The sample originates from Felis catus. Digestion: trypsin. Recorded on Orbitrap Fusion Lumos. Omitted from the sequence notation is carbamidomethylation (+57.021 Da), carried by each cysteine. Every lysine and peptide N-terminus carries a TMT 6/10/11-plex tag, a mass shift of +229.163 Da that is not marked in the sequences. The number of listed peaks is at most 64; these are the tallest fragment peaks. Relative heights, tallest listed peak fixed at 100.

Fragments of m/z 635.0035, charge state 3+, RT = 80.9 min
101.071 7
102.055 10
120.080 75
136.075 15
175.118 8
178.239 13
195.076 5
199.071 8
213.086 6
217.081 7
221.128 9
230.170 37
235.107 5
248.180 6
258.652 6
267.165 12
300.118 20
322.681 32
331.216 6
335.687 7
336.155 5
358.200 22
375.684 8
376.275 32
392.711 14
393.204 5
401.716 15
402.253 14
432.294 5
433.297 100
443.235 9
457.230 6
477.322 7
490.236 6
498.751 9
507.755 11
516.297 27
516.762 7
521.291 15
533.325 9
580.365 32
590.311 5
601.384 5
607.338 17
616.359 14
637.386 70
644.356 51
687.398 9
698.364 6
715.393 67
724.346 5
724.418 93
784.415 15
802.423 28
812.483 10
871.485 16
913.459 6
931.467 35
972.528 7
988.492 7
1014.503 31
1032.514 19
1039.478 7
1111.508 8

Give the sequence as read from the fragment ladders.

The precursor ion (m/z 635.0035, charge 3+) has a neutral mass of 1901.989 Da.

y ions: C-terminus first, starting mass water plus a proton (19.018):
y1 376.275: +357.257 = K(+229.16)
y2 433.297: +57.022 = G
y3 580.365: +147.068 = F
y4 637.386: +57.021 = G
y5 724.418: +87.032 = S
y6 871.485: +147.067 = F
y7 972.528: +101.043 = T
Final y -> MH+: 930.47 = an unassigned stretch

We read the b series from the N-terminus, starting from a proton (1.007):
b1 331.216: +330.209 = T with the terminal +229.16
b2 402.253: +71.037 = A
b3 516.297: +114.044 = N
b4 644.356: +128.059 = Q
b5 715.393: +71.037 = A
b6 802.423: +87.030 = S
b7 931.467: +129.044 = E
b8 1032.514: +101.047 = T

Peptide match TANQASETFSGFGK; calc. mass 1901.989 Da.

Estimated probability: 99%
Fragment ions:
m/z 376.275: y1
m/z 433.297: y2
m/z 580.365: y3
m/z 637.386: y4
m/z 724.418: y5
m/z 871.485: y6
m/z 972.528: y7
m/z 331.216: b1
m/z 402.253: b2
m/z 516.297: b3
m/z 644.356: b4
m/z 715.393: b5
m/z 802.423: b6
m/z 931.467: b7
m/z 1032.514: b8
m/z 698.364: b5-NH3
m/z 784.415: b6-H2O
m/z 913.459: b7-H2O
m/z 1014.503: b8-H2O
m/z 616.359: a4
m/z 687.398: a5
m/z 199.071: internal SE-H2O
m/z 217.081: internal SE
m/z 235.107: internal FS
m/z 336.155: internal TFS
m/z 101.071: imm(Q)
m/z 102.055: imm(E)
m/z 120.080: imm(F)
m/z 230.170: whole tag